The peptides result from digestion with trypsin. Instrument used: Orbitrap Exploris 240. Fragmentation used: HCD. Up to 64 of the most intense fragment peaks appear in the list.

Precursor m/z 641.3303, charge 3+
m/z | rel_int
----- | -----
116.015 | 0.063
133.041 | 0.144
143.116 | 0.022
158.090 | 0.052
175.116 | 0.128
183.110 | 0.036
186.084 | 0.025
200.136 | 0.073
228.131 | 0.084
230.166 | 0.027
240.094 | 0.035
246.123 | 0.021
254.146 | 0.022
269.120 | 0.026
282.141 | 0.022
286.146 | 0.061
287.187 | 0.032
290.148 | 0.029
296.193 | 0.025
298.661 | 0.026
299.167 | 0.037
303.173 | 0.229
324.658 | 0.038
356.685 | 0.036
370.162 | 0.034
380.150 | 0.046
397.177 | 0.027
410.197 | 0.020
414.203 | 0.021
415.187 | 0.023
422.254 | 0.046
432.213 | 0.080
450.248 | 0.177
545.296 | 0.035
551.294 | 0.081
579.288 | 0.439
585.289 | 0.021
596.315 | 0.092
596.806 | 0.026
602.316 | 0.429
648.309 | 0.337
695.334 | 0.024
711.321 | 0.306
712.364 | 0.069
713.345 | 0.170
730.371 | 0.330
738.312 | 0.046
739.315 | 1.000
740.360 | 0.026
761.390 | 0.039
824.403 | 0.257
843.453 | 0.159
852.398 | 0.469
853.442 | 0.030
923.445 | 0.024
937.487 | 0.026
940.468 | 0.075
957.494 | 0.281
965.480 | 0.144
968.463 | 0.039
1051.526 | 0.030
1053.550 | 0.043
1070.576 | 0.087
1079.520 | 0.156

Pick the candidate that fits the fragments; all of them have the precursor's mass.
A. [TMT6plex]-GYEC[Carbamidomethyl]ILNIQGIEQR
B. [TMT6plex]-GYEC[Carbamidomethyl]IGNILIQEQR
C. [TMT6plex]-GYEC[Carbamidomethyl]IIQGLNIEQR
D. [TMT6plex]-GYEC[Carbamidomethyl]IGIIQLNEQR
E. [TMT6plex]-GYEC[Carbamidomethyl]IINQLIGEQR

Answer: A ([TMT6plex]-GYEC[Carbamidomethyl]ILNIQGIEQR). Count of matched b and y ions: 16 for A, 9 for B, 12 for C, 9 for D and 14 for E.

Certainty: confident, 99%
Assigned peaks:
- y1+, 175.12
- y2+, 303.17
- y3+, 432.21
- y4+, 545.30
- y5+, 602.32
- y6+, 730.37
- y7+, 843.45
- y8+, 957.49
- y9+, 1070.58
- b1+, 287.19
- b2+, 450.25
- b3+, 579.29
- b4+, 739.32
- b5+, 852.40
- b6+, 965.48
- b7+, 1079.52
- y1-NH3+, 158.09
- y2-NH3+, 286.15
- y3-H2O+, 414.20
- y3-NH3+, 415.19
- y5-NH3+, 585.29
- y6-H2O+, 712.36
- y6-NH3+, 713.35
- y6-H2O++, 356.69
- y8-NH3+, 940.47
- y9-NH3+, 1053.55
- a2+, 422.25
- a3+, 551.29
- a4+, 711.32
- a5+, 824.40
- a6+, 937.49
- a7+, 1051.53
- internal QG, 186.08
- internal LN-CO, 200.14
- internal LN, 228.13
- internal IQG, 299.17
- imm(C(cam)), 133.04
- cleaved tag, 230.17